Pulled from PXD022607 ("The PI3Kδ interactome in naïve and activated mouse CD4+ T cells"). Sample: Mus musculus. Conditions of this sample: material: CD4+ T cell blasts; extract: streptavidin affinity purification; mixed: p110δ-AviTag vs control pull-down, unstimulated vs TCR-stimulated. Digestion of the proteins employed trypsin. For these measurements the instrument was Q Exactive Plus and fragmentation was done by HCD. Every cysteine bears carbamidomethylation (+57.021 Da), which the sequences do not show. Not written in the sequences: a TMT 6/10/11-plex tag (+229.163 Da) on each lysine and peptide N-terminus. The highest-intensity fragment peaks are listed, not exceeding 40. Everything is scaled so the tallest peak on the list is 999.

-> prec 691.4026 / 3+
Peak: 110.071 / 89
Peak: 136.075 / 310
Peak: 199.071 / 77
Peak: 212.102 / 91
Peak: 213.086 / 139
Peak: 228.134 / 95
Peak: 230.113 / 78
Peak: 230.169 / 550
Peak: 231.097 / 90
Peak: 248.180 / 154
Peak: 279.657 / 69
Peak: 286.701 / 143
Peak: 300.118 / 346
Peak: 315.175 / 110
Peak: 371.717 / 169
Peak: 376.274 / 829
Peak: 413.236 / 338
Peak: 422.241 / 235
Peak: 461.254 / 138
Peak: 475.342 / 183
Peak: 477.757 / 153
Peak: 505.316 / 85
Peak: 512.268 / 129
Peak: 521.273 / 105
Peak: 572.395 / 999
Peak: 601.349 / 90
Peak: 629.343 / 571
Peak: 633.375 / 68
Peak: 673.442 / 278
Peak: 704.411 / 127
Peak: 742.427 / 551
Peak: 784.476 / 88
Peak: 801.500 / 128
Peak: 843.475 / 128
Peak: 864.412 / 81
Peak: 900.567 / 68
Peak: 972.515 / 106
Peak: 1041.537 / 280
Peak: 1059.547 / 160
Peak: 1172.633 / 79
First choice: SSGPALTESLVQTPVK
Chance of being right: 99%
Mods: only the fixed ones
Molecular formula: C86[13C]8H160N20[15N]2O29
Precursor mass error: -3.4 ppm
Explained intensity: 70%
Backbone bonds with an ion: 12 of 15
Protein match: Cyclin-dependent kinase 12 (Cdk12, Q14AX6)
Position in protein: 1353-1368
Organism: Mus musculus
Annotation: y1+ at 376.274, y2+ at 475.342, y3+ at 572.395, y3++ at 286.701, y4+ at 673.442, y5+ at 801.500, y6+ at 900.567, b3+ at 461.254, b5+ at 629.343, b6+ at 742.427, b7+ at 843.475, b8+ at 972.515, b9+ at 1059.547, b10+ at 1172.633, y5-NH3+ at 784.476, b9-H2O+ at 1041.537, a5+ at 601.349, QT-H2O internal at 212.102, TE-H2O internal at 213.086, VQ internal at 228.134, QT internal at 230.113, TE internal at 231.097, PALTE internal at 512.268, whole tag at 230.169